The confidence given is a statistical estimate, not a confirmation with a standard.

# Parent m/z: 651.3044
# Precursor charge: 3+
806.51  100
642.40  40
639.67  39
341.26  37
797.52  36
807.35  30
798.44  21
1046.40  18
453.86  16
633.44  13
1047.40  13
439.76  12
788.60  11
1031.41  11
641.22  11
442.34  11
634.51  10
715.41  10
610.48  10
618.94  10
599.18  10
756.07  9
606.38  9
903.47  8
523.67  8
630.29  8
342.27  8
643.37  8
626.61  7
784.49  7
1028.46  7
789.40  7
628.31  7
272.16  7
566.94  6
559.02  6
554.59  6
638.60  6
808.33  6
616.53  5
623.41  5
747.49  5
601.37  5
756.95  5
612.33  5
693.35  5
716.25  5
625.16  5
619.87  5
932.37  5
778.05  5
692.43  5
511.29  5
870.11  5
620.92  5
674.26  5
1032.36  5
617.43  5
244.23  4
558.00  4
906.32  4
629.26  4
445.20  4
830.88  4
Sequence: KTYDANNVDSESWTPPK [0.99]
Modifications: none
Explained intensity: 44%
Bond coverage: 8 of 16
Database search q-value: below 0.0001
Observed mass: 1950.891 Da
Residues whose order the peaks leave open: K1-N6, N7-V8, S10-E11, P16-K17
Peak annotations: y2 at 244.23 | y3 at 341.26 | y4 at 442.34 | b8++ at 453.86 | b9++ at 511.29 | y9++ at 523.67 | b11-H2O++ at 610.48 | y5 at 628.31 | y11++ at 630.29 | b6 at 693.35 | y6 at 715.41 | y6 13C at 716.25 | b13++ at 756.07 | b14-H2O++ at 797.52 | b14++ at 806.51 | b16++ or y16-H2O++ at 903.47 | y9-H2O at 1028.46 | y9 at 1046.40 | y9 13C at 1047.40

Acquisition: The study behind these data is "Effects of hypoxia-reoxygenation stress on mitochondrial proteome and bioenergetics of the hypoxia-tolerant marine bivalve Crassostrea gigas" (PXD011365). Sample organism: Magallana gigas. Enzyme: trypsin. Fragment tolerance: 0.5 m/z.